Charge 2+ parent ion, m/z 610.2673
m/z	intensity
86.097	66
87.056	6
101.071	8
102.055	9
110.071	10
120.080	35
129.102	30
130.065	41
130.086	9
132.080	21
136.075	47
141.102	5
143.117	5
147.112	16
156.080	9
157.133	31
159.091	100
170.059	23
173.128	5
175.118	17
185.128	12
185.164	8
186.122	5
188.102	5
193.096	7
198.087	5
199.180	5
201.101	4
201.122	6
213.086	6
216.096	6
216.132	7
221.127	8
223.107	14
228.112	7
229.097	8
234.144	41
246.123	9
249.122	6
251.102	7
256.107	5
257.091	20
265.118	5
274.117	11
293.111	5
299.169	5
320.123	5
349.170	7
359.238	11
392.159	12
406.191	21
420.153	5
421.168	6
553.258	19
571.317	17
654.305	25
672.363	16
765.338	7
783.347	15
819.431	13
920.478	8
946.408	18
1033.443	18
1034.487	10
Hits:
  WSYETFGDSK	0.99
Elemental formula: C56H74N12O19
Monoisotopic mass: 1218.5193 Da
Mass error: +0.6 ppm
Share of listed intensity explained: 53%
Cleavages seen: 9 of 9
Source protein: biotin carboxylase (PTTT1_LOCUS32699, A0A8J9T785)
Order not shown by the fragments: none
Fragment assignments: 159.091 = imm W; 136.075 = imm Y; 234.144 = y2+; 120.080 = imm F; 129.102 = y1-H2O+; 654.305 = y6+; 406.191 = y4+; 553.258 = y5+; 1033.443 = y9+; 946.408 = y8+; 147.112 = y1+; 783.347 = y7+; 223.107 = internal SY-CO; 274.117 = b2+; 102.055 = imm E; 130.086 = y1-NH3+; 246.123 = a2+; 221.127 = internal TF-CO; 765.338 = y7-H2O+; 251.102 = internal SY; 349.170 = y3+; 216.132 = y2-H2O+; 249.122 = internal TF; 421.168 = internal TFGD; 293.111 = internal YE; 320.123 = internal FGD; 256.107 = b2-H2O+; 265.118 = internal YE-CO

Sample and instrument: The sample was sourced from Phaeodactylum tricornutum. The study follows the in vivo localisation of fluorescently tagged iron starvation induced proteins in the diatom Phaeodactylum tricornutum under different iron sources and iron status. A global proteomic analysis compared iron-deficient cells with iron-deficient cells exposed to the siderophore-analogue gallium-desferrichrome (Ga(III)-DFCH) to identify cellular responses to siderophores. Sample conditions: material: cells. Digestion protease: trypsin. The mass spectrometer used for acquisition was Q Exactive Plus.